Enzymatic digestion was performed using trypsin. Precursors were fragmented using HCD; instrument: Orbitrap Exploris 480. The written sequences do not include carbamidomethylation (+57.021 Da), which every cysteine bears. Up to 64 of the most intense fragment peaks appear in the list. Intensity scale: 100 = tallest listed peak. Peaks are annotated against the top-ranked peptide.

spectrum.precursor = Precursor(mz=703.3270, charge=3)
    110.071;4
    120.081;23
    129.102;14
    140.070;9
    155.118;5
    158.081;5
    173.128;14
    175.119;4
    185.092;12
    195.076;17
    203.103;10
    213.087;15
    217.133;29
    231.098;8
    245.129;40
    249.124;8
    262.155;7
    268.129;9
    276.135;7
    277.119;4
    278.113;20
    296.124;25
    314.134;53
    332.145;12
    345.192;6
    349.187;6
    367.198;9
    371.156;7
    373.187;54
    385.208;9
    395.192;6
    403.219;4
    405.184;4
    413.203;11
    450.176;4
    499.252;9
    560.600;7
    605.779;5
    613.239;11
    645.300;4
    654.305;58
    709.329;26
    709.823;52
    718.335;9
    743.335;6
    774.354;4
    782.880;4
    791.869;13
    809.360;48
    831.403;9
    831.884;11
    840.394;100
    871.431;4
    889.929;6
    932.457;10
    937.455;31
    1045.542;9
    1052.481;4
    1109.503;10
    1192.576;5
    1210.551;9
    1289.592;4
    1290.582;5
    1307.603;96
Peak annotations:
175.119	y_1 +R
831.403	y_6
932.457	y_7 +T
1045.542	y_8 +L
654.305	y_17 3+
277.119	b_2 +FE
249.124	a_2
110.071	imm H
120.081	imm F
Ranking:
#1 FEGENGDSQVLTYQDLHR, 55%
Observed mass: 2106.959 Da